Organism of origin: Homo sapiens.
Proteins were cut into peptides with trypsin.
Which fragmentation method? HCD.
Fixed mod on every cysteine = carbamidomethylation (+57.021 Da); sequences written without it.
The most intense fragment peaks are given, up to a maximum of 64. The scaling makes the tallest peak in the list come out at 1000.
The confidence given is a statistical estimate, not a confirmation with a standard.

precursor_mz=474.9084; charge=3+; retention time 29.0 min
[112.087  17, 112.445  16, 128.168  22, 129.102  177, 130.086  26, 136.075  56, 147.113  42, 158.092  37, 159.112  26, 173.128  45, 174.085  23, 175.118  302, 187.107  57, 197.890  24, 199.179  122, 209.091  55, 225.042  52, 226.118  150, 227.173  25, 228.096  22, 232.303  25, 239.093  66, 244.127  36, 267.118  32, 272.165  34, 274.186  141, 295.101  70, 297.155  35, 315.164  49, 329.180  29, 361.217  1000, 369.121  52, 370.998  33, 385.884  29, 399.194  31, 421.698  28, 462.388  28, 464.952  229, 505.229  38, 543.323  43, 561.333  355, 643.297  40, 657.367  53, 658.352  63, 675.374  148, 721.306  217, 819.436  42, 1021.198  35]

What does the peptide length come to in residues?
Residues: 14.

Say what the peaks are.
112.09 Imm-R-NH3
158.09 y(1)-NH3
159.11 int. SV-CO
175.12 y(1)
187.11 int. SV
226.12 b(2)-H2O
244.13 b(2)
272.17 y(5)-H2O²⁺
274.19 y(2)
297.16 b(3)-H2O
315.16 b(3)
361.22 y(3)
543.32 y(5)-H2O
561.33 y(5)
643.30 b(7)-H2O
657.37 y(6)-H2O
658.35 y(6)-NH3
675.37 y(6)

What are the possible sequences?
DKATTSGSNSISVR
Estimated confidence: 98%

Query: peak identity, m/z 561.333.
The peak at m/z 561.333 comes from y(5), that is, the last 5 residues (SISVR), charge 1+.

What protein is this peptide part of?
Ankyrin repeat and LEM domain-containing protein 2 (ANKLE2, Q86XL3), residues 625 to 638.

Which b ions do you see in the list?
b2 and b3.

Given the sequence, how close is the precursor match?
The calculated value is m/z 474.9110, and the resulting error is -5.4 ppm.